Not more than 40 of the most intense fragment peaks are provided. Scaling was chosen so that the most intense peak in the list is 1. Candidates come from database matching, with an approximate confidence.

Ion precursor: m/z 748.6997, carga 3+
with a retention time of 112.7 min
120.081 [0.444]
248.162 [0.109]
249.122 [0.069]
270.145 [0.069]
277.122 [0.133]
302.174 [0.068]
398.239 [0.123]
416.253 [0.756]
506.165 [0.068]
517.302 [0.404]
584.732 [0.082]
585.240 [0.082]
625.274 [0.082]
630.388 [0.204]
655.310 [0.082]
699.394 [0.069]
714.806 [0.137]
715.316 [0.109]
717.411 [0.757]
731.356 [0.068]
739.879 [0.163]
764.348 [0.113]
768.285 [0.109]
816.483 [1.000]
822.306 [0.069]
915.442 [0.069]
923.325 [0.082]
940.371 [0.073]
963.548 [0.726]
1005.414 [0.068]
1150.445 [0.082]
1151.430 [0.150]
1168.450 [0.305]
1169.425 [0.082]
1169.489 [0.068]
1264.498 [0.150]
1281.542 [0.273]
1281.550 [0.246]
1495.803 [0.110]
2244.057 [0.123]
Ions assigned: 120.081: imm F | 248.162: y(2)+ | 249.122: a(2)+ | 270.145: internal TPA | 277.122: b(2)+ | 302.174: y(3)-NH3+ | 398.239: y(4)-H2O+ | 416.253: y(4)+ | 517.302: y(5)+ | 630.388: y(6)+ | 699.394: y(7)-H2O+ | 717.411: y(7)+ | 768.285: b(6)+ | 816.483: y(8)+ | 822.306: b(7)-NH3+ | 923.325: b(8)-NH3+ | 940.371: b(8)+ | 963.548: y(9)+ | 1150.445: b(10)-H2O+ | 1151.430: b(10)-NH3+ | 1168.450: b(10)+ | 1264.498: b(11)-NH3+ | 1281.542: b(11)+
Matches: {"FEDNFDATNNLFVSITPATK": 0.99}
Mods: none | Chemical formula: C101H150N24O34 | Theoretical neutral mass: 2243.0746 Da | Bonds covered: 11 of 19 | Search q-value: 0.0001 | Order not fixed by the main ion series: F1-E2, D3-D6, A7-T8, P17-A18, T19-K20

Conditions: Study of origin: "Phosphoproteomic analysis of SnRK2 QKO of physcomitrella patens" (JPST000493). Conditions of this sample: organism: Physcomitrella patens. Proteins were cut into peptides with trypsin. The experiment used TripleTOF 5600 as its mass spectrometer.